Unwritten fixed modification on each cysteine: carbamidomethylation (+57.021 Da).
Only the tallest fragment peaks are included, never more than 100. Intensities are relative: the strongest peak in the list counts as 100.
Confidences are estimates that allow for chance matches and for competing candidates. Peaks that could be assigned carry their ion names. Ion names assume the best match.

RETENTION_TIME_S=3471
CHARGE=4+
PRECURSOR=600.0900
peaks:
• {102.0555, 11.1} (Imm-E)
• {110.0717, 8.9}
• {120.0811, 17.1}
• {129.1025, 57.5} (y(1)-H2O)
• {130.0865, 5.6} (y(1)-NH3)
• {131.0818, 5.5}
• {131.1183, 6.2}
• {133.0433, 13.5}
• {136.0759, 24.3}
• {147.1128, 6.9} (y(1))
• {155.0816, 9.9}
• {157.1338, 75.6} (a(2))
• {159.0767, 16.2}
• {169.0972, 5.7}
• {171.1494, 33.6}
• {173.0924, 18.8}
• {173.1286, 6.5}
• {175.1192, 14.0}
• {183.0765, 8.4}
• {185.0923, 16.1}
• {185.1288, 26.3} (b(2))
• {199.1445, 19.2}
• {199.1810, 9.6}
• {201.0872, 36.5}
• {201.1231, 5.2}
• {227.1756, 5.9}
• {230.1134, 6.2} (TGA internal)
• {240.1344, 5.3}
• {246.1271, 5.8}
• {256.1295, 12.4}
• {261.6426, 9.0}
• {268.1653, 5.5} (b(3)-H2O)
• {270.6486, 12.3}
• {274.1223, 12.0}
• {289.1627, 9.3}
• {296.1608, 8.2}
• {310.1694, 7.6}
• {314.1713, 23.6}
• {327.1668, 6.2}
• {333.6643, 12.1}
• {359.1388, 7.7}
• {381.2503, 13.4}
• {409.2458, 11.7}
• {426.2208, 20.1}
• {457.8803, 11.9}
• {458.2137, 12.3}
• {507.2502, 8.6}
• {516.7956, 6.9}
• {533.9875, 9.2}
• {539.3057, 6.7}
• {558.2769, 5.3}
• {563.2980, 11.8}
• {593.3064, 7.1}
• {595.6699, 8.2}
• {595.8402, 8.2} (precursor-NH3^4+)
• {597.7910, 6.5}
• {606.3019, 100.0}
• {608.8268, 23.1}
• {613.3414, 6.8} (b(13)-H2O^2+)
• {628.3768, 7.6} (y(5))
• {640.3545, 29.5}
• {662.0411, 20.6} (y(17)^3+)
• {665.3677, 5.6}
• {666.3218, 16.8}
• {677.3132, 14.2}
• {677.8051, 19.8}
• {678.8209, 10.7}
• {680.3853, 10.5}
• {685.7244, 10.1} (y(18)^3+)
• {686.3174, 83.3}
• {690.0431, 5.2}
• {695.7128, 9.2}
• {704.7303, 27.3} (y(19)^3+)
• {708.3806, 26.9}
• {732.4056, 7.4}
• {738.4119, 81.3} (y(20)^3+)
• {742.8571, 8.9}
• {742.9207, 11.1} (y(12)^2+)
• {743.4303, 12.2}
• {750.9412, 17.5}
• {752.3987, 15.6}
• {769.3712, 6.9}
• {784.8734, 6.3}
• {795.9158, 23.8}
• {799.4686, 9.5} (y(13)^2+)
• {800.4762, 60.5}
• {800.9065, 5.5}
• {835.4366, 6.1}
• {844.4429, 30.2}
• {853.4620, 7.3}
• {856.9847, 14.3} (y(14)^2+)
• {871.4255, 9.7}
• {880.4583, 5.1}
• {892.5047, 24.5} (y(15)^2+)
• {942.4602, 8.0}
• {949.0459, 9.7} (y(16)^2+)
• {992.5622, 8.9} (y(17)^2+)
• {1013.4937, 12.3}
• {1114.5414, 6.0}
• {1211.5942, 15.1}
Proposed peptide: AITGASLADIMAKRNQKPEVRK
Confidence: 0.99
PTMs: none | Monoisotopic mass: 2396.3322 Da | Error: -0.5 ppm | Matched intensity: 27% | Bond coverage: 11 of 21 | Taxon: Homo sapiens

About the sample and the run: organism=Homo sapiens. The sample: strain: K562; material: cytoplasmic fraction; extract: total protein; method: nanoLC-MS/MS Q Exactive Plus, data-dependent; fraction: unfractionated. Cleavage enzyme: trypsin. Tandem mass spectra were obtained by HCD.